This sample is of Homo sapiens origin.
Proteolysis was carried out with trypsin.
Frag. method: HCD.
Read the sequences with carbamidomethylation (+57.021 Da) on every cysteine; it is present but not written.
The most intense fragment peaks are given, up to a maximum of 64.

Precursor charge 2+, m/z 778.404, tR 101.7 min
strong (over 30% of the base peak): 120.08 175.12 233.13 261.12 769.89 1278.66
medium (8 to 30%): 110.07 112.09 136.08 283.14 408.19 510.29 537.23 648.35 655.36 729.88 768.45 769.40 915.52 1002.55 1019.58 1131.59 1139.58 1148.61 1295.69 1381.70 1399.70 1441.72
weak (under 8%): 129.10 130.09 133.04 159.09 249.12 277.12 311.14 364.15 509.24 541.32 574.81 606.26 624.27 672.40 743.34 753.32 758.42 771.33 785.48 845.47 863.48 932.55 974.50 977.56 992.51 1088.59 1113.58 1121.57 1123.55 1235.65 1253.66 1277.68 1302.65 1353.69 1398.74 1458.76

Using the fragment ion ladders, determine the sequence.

Precursor: m/z 778.404; charge: 2+; neutral mass: 1554.793 Da.

Reading the y ions from the C-terminus, with water plus a proton (19.018) as the start:
y1 175.12: +156.10 = R
y? 672.40: +497.28 = a stretch that the mass alone does not identify
y? 785.48: +113.08 = L/I
y? 932.55: +147.07 = F
y? 1019.58: +87.03 = S
y? 1148.61: +129.03 = E
y? 1295.69: +147.08 = F
y? 1458.76: +163.07 = Y
Last y ion to whole peptide (MH+): 97.04 = P

The b ladder begins at 1.007 (a proton) and is read from the N-terminus:
b2 261.12: +260.11 = perhaps L/I + M(+15.99), or P + Y (order unknown)
b3 408.19: +147.07 = F
b4 537.23: +129.04 = E
b5 624.27: +87.04 = S
b6 771.33: +147.06 = F
b? 1381.70: +610.37 = a stretch that the mass alone does not identify
Delta mass, final b ion to full peptide (MH+ minus water): 156.09 = R

The steps fix PYFESFL[gap 497.28]R, where a mass stands for residues that they leave open. Mass does not tell L from I, so L stands for either.

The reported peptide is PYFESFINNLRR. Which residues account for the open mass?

497.28 Da is NNLR, whose residues add up to 497.271.
Calculated mass 1554.794 Da; observed 1554.793 Da.

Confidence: 99%
Ions assigned: 112.09 = Imm-R-NH3 | 120.08 = Imm-F | 136.08 = Imm-Y | 175.12 = y1 | 233.13 = a2 | 249.12 = internal FE-CO | 261.12 = b2 | 277.12 = internal FE | 283.14 = internal YF-CO | 311.14 = internal YF | 364.15 = internal FES | 408.19 = b3 | 509.24 = a4 | 510.29 = y8^2 | 537.23 = b4 | 541.32 = y4-NH3 | 574.81 = y9^2 | 606.26 = b5-H2O | 624.27 = b5 | 648.35 = y10^2 | 655.36 = y5-NH3 | 672.40 = y5 | 729.88 = y11^2 | 743.34 = a6 | 753.32 = b6-H2O | 768.45 = y6-NH3 | 769.40 = parent-H2O^2 | 769.89 = parent-NH3^2 | 771.33 = b6 | 785.48 = y6 | 915.52 = y7-NH3 | 932.55 = y7 | 1002.55 = y8-NH3 | 1019.58 = y8 | 1131.59 = y9-NH3 | 1148.61 = y9 | 1277.68 = y10-H2O | 1278.66 = y10-NH3 | 1295.69 = y10 | 1353.69 = a11 | 1381.70 = b11 | 1441.72 = y11-NH3 | 1458.76 = y11